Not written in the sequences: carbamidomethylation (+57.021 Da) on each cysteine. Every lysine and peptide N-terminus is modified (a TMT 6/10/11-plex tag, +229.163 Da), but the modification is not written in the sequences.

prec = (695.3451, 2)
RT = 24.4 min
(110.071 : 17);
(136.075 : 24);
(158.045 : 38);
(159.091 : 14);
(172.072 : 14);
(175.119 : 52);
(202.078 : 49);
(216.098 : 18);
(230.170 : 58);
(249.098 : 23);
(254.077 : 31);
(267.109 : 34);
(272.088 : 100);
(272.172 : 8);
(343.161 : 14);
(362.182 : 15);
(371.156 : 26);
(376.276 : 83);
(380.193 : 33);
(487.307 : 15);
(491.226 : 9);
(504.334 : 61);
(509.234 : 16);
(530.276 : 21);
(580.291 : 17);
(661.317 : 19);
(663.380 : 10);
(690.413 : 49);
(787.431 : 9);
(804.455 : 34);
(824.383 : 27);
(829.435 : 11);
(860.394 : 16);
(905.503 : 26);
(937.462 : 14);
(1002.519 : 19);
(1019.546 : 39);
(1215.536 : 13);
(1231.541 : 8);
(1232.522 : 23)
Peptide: GQDMYLYDR, 90%
PTMs: only the fixed ones
Formula: C58[13C]4H93N14[15N]O19S
Monoisotopic mass: 1388.6597 Da
Precursor error: +11.4 ppm
Share of listed intensity explained: 21%
Bond coverage: 5 of 8
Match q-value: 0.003
Ion assignments: imm. Y 136.075; y1 175.119; intact tag 230.170; b3 530.276; b4 661.317; b5 824.383; y6 860.394; b6 937.462

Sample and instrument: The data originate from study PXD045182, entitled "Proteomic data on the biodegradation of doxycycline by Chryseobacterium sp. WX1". Species of origin: Chryseobacterium sp. P567. Sample conditions: strain: WX1; material: cells; time: 24 h; medium: doxycycline degradation medium. Peptides were produced with trypsin as the protease. Peptides were fragmented with HCD and the spectra were recorded on Orbitrap Exploris 480.